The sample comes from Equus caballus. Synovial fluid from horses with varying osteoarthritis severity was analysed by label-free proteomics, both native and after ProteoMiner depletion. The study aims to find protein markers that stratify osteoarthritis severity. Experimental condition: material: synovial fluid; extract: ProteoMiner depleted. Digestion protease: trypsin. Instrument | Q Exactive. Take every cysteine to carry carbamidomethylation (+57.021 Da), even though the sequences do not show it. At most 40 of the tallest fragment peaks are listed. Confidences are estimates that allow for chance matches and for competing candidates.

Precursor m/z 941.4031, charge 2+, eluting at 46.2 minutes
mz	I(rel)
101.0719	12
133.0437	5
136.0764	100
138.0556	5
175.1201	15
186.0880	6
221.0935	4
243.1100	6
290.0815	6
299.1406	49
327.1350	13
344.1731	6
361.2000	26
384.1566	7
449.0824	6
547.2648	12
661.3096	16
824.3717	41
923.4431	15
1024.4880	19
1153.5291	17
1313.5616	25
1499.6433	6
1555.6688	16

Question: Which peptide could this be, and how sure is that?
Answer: YYGGQCETVYNGEWR
Conf.: confident
Alternatives: none

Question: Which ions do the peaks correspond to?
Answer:
m/z 136.0764: Y immonium
m/z 299.1406: a2
m/z 824.3717: y6
m/z 361.2000: y2
m/z 1313.5616: y10
m/z 1024.4880: y8
m/z 1153.5291: y9
m/z 1555.6688: y13
m/z 661.3096: y5
m/z 923.4431: y7
m/z 175.1201: y1
m/z 327.1350: b2
m/z 101.0719: Q immonium
m/z 547.2648: y4
m/z 384.1566: b3
m/z 186.0880: internal GQ
m/z 290.0815: internal CE
m/z 344.1731: y2-NH3
m/z 243.1100: internal GGQ
m/z 133.0437: C(cam) immonium
m/z 221.0935: internal YG

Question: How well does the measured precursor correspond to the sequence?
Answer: Expected m/z 941.3967; deviation +6.8 ppm.

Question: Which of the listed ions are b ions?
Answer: b2 and b3.

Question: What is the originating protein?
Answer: Complement C8 alpha chain (C8A, A0A5F5PQS3), residues 175 to 189.